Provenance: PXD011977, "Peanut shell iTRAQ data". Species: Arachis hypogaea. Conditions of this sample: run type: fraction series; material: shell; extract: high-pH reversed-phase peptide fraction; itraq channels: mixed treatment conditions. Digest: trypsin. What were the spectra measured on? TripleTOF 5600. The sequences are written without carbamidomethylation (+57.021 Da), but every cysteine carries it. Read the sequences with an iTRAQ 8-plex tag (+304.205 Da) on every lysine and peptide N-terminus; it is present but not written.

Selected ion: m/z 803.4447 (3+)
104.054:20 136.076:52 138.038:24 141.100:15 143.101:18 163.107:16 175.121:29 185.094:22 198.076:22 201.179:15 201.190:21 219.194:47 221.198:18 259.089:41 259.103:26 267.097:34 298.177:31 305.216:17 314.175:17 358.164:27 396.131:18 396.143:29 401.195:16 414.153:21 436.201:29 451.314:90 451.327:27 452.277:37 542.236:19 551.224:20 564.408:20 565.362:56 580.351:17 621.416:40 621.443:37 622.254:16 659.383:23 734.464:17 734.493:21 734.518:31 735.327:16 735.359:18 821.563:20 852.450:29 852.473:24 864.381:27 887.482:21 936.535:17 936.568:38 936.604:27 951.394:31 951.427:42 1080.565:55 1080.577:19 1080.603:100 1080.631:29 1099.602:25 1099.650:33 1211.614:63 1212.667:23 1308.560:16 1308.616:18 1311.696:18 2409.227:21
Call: FITGELDMVYNSLGLK
Assignment confidence: secure, 99%
Competing matches: none close
Mods: only the fixed ones
Molecular formula: C96[13C]14H178N24[15N]2O31S
Monoisotopic mass: 2407.3282 Da
Mass error: -6.6 ppm
Share of listed intensity explained: 27%
Backbone bonds with an ion: 9 of 15
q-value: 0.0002
Protein match: soluble epoxide hydrolase (Ahy_A06g027358, A0A445CND5)
Taxon: Arachis hypogaea
Observed mass: 2407.312 Da
Matched peaks:
| m/z | ion |
|---|---|
| 104.054 | imm(M) |
| 136.076 | imm(Y) |
| 451.314 | y1 |
| 452.277 | b1 |
| 564.408 | y2 |
| 565.362 | b2 |
| 621.416 | y3 |
| 734.493 | y4 |
| 852.473 | b5 |
| 1080.577 | b7 |
| 1080.631 | y7-H2O |
| 1211.614 | b8 |
| 1311.696 | y9-NH3 |